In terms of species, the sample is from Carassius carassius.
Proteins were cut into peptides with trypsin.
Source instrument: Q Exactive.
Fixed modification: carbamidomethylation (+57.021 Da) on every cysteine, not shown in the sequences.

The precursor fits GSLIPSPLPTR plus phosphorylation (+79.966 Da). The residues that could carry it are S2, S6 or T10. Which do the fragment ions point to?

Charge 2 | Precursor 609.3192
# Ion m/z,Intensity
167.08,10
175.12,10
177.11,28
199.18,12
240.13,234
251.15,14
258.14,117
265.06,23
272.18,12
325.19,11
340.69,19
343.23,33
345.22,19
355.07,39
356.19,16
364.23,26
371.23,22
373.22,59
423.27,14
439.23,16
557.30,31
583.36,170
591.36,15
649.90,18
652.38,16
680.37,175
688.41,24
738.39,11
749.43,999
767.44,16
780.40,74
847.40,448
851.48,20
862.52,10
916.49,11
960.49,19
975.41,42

The peptide is GSLIPS[+79.9663]PLPTR; the site is S6. The ions b3 at 258.14, b4 at 371.23 and y7 at 847.40 fit S6 and not S2. Supporting ion data: y3 at 373.22 and y5 at 583.36. Fit: S6, not T10.

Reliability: firm
Peak labels: 175.12 = y1 | 240.13 = b3-H2O | 258.14 = b3 | 265.06 = int(PS[+79.9663]) | 343.23 = a4 | 356.19 = y3-NH3 | 371.23 = b4 | 373.22 = y3 | 583.36 = y5 | 652.38 = y6-H3PO4 | 749.43 = y7-H3PO4 | 847.40 = y7 | 862.52 = y8-H3PO4 | 960.49 = y8